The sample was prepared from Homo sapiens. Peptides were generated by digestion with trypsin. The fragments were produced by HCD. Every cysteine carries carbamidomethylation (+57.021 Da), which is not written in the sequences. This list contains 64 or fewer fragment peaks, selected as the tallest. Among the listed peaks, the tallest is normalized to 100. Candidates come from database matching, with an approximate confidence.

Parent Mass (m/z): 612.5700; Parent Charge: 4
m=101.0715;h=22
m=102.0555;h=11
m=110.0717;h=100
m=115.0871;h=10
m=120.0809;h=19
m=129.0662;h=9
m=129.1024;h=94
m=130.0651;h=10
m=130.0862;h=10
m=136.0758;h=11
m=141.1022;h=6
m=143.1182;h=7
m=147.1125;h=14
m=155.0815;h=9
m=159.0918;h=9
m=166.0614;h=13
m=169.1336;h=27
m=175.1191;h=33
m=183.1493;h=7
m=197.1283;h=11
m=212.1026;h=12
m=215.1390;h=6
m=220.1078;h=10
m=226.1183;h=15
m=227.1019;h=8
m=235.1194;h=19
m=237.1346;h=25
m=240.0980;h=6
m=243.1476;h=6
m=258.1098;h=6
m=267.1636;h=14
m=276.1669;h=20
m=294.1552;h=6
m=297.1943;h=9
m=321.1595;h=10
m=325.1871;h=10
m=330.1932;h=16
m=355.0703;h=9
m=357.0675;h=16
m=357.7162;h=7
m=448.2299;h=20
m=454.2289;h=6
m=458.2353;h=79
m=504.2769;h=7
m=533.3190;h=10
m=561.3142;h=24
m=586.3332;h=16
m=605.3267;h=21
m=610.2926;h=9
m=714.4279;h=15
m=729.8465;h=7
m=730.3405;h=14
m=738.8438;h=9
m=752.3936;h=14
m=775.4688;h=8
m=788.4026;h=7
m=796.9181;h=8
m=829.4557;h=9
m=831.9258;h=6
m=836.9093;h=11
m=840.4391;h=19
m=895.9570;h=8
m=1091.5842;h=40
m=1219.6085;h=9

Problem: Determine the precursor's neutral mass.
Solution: It is 2446.251 Da, since (m/z − 1.00728) × 4 gives that value.

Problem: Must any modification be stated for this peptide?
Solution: Negative.

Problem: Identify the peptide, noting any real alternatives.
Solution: HPLKWLPVQESSTDDKKPGER (very strong, 99%)

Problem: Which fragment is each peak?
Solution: y1 (175.1191) | y4 (458.2353) | y5 (586.3332) | y6 (714.4279) | y6^2 (357.7162) | y7 (829.4557) | y11 (1219.6085) | y11^2 (610.2926) | y13^2 (738.8438) | y15^2 (836.9093) | b2 (235.1194) | b6 (775.4688) | b13^2 (752.3936) | y13-H2O^2 (729.8465) | y13-NH3^2 (730.3405) | b3-H2O (330.1932) | int. PVQ (325.1871) | int. PVQE (454.2289) | Imm-Q (101.0715) | Imm-E (102.0555) | Imm-H (110.0717) | Imm-W (159.0918)